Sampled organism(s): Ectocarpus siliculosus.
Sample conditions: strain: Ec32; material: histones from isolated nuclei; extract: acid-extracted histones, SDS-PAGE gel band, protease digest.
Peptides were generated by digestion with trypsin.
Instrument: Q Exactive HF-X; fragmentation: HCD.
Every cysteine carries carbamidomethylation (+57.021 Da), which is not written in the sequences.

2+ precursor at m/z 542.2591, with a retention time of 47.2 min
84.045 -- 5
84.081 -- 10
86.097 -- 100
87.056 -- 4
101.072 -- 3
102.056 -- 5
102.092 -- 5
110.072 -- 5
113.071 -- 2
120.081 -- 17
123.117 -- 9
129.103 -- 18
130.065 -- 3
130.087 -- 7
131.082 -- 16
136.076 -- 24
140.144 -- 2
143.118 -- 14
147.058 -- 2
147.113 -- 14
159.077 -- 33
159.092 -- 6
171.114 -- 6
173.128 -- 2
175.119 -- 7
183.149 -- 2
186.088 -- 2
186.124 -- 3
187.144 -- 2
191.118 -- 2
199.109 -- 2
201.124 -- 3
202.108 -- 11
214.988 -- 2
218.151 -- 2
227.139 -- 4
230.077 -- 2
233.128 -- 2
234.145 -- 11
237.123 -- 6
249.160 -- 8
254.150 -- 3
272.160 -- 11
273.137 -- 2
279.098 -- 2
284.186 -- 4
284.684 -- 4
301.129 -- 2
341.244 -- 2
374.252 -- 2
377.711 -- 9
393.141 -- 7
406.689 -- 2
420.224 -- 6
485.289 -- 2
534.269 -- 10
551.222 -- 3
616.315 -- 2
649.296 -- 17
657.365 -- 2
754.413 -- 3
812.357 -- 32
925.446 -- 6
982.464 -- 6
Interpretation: TGLYDNWSK
Est. probability: 99%
Mods: none; Molecular formula: C49H70N12O16; Calculated mass: 1082.5033 Da; Mass error: +0.3 ppm; Protein: Uncharacterized protein (Esi_0466_0010, D7G262); Organism: Ectocarpus siliculosus; Neutral mass: 1082.504 Da; Order not shown by the fragments: none
Assignments: 147.11 -> y1 +K | 234.15 -> y2 +S | 420.22 -> y3 +W | 534.27 -> y4 +N | 649.30 -> y5 +D | 812.36 -> y6 +Y | 925.45 -> y7 +L | 982.46 -> y8 +G | 159.08 -> b2 +TG | 272.16 -> b3 +L | 129.10 -> y1-H2O | 130.09 -> y1-NH3 | 254.15 -> b3-H2O | 131.08 -> a2 | 143.12 -> int(GL-CO) | 171.11 -> int(GL) | 230.08 -> int(DN) | 273.14 -> int(NW-CO) | 279.10 -> int(YD) | 301.13 -> int(NW) | 393.14 -> int(YDN) | 84.08 -> imm(K-NH3) | 86.10 -> imm(L/I) | 87.06 -> imm(N) | 136.08 -> imm(Y) | 159.09 -> imm(W)